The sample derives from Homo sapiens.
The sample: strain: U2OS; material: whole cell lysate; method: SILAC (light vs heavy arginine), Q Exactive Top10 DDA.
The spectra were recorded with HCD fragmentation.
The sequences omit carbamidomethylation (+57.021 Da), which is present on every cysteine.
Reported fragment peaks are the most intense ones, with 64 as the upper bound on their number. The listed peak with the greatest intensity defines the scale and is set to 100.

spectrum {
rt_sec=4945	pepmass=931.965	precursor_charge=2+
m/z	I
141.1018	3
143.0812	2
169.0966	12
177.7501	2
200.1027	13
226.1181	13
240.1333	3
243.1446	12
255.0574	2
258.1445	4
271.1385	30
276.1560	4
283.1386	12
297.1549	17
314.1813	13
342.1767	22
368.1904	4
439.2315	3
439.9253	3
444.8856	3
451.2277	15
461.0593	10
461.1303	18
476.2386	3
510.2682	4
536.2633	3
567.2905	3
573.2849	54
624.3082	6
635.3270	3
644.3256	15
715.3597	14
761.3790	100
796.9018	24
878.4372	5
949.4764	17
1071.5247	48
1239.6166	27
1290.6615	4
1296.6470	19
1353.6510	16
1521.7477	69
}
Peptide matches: {"AAGAAPAGGPAPSTAAAPAEEK": 0.99}
Calculated monoisotopic mass: 1861.9170 Da; Explained intensity: 90%; Cleavages seen: 14 of 21; Protein: Large ribosomal subunit protein P1 (RPLP1, P05386); Location: 71-92; Neutral mass: 1861.915 Da
Fragment matches:
  141.1018 internal-AP-CO
  143.0812 b2+
  169.0966 internal-AP
  200.1027 b3+
  226.1181 internal-PAG
  240.1333 internal-AAP
  243.1446 a4+
  258.1445 y2-H2O+
  271.1385 b4+
  276.1560 y2+
  283.1386 internal-PAGG
  297.1549 internal-GAAP
  314.1813 a5+
  342.1767 b5+
  439.2315 b6+
  451.2277 internal-PAGGPA
  476.2386 y4+
  510.2682 b7+
  536.2633 y11++
  567.2905 b8+
  573.2849 y5+
  624.3082 b9+
  644.3256 y6+
  715.3597 y7+
  761.3790 y17++
  796.9018 y18++
  1071.5247 y11+
  1239.6166 y13+
  1290.6615 b17+
  1296.6470 y14+
  1353.6510 y15+
  1521.7477 y17+